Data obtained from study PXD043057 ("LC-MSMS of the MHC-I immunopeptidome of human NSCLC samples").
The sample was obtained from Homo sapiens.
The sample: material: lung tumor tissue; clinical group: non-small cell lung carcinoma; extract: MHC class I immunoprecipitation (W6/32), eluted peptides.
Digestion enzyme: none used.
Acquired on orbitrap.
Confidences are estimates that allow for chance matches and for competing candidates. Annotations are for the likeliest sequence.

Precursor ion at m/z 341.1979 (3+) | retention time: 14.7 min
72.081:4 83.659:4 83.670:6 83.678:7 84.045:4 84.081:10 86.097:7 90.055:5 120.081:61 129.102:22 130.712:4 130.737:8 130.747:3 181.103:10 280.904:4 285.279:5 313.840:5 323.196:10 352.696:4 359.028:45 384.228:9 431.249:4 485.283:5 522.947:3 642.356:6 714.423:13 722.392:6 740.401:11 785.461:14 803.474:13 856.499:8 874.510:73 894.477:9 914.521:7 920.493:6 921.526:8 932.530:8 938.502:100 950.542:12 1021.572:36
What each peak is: {"90.055": "y1 +A", "803.474": "y7", "874.510": "y8 +A", "431.249": "b7^2", "932.530": "b8 +A", "785.461": "y7-H2O", "856.499": "y8-H2O", "914.521": "b8-H2O", "1021.572": "p", "485.283": "int. AREK", "84.045": "immonium E-H2O", "84.081": "immonium K-NH3", "120.081": "immonium F"}
ID: FAREKTKAA (90%)
PTMs: none | Chemical formula: C45H76N14O13 | Theoretical neutral mass: 1020.5716 Da | Error: +0.2 ppm | Matched intensity: 43% | Cleavages seen: 4 of 8 | Protein: Max dimerization protein 4 (MXD4, Q14582) | Taxon: Homo sapiens | Stretches of unproven order: R3-K7